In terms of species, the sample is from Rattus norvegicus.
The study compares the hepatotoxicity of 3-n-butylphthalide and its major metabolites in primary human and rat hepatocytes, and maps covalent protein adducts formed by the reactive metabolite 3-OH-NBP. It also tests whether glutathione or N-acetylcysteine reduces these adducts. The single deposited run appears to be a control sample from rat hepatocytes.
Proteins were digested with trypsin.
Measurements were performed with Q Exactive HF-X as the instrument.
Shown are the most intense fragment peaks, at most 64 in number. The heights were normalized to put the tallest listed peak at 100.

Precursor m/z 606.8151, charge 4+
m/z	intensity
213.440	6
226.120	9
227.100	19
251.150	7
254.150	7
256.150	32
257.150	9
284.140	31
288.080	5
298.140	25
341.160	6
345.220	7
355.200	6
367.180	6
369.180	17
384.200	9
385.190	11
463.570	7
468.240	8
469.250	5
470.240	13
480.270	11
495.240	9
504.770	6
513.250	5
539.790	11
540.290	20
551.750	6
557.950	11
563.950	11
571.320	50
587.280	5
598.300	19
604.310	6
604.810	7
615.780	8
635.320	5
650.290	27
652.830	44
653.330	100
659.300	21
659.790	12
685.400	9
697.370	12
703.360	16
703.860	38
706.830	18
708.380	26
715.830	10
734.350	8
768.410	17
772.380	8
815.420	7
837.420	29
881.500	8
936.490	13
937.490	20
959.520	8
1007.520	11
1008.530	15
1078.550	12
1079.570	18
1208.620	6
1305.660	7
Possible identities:
* HLQEAGHEAEAGSLLLAVQGTHR 90%
Mods: none | Molecular formula: C103H166N34O34 | Calculated monoisotopic mass: 2423.2306 Da | Matched intensity: 19% | Bond coverage: 10 of 22 | Order not fixed by the main ion series: H1-L2, Q3-E10, A11-G12, G20-R23
Labelled peaks:
650.290  b13-18^2
659.300  b13^2
598.300  y5
706.830  b14-18^2
768.410  y7
470.240  y4
1078.550  y21-18^2
697.370  y6
715.830  b14^2
881.500  y8
772.380  b15^2
615.780  b12^2
251.150  b2
551.750  b10^2